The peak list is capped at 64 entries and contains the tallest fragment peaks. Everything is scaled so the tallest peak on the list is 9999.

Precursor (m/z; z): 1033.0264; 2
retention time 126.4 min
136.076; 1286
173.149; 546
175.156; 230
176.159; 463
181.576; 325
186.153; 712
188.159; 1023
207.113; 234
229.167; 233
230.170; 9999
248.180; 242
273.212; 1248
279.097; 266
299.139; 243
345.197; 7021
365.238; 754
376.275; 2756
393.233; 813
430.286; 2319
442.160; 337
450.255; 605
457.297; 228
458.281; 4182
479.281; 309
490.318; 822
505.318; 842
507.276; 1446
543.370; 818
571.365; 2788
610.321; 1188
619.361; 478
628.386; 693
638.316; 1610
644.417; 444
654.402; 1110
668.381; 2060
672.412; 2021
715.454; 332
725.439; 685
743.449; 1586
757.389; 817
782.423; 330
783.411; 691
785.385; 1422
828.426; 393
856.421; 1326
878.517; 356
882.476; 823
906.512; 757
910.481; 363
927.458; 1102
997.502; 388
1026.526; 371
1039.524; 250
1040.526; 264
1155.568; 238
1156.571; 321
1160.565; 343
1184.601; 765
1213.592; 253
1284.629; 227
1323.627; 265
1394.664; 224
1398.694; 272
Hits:
1) [TMT6plex]-YGGMFAAVEGAYENK[TMT6plex] [confident]
Calculated mass: 2064.0392 Da
Explained intensity: 43%
Bonds covered: 13 of 14
Source protein: Dihydropyrimidinase-related protein 1 (Crmp1, Q6P1J1)
Position in protein: 32-46
Precursor neutral mass: 2064.038 Da
Residues the ladder does not order: G10-A11
Interpreted peaks: 136.076 -> Y immonium; 230.170 -> whole tag; 365.238 -> a1; 376.275 -> y1; 393.233 -> b1; 450.255 -> b2; 479.281 -> a3; 490.318 -> y2; 507.276 -> b3; 610.321 -> a4; 619.361 -> y3; 638.316 -> b4; 757.389 -> a5; 782.423 -> y4; 785.385 -> b5; 828.426 -> a6; 856.421 -> b6; 910.481 -> y6; 927.458 -> b7; 1026.526 -> b8; 1039.524 -> y7; 1040.526 -> y7 isotope; 1155.568 -> b9; 1156.571 -> b9 isotope
Looks chimeric with: [TMT6plex]-DLLTAYYDVDYEK[TMT6plex] (2+, m/z 1033.54): 458.281 -> b2; 505.318 -> y2; 571.365 -> b3; 668.381 -> y3; 672.412 -> b4; 743.449 -> b5; 783.411 -> y4; 882.476 -> y5; 906.512 -> b6; 997.502 -> y6; 1160.565 -> y7; 1184.601 -> b8; 1323.627 -> y8; 1394.664 -> y9; 1398.694 -> b10

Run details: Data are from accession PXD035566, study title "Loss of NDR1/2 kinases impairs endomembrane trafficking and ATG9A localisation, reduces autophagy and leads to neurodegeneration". The analysed material came from Mus musculus. The study asks how loss of the kinases NDR1 and NDR2 in neurons affects brain proteostasis, endocytosis and autophagy. Hippocampi from five neuron-specific Ndr1/2 double knockout mice and five control littermates at postnatal day 20 were TMT 10-plex labelled and analysed for total proteome and phosphoproteome. Only two runs are deposited: one high-pH fraction of the total proteome acquired with two fragmentation methods. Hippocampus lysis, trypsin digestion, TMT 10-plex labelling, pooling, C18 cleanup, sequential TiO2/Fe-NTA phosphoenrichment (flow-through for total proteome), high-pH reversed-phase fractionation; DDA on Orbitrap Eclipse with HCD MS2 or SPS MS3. The sample: strain: C57BL/6J background; material: hippocampus; time: postnatal day 20; extract: total proteome (phospho-enrichment flow-through), high-pH reversed-phase fraction; tmt mix: 5 control and 5 Ndr1/2 double knockout hippocampi; fraction: high-pH fraction 4. The peptides come from proteins digested with trypsin. The instrument in this experiment was Orbitrap Eclipse; ions were fragmented by HCD.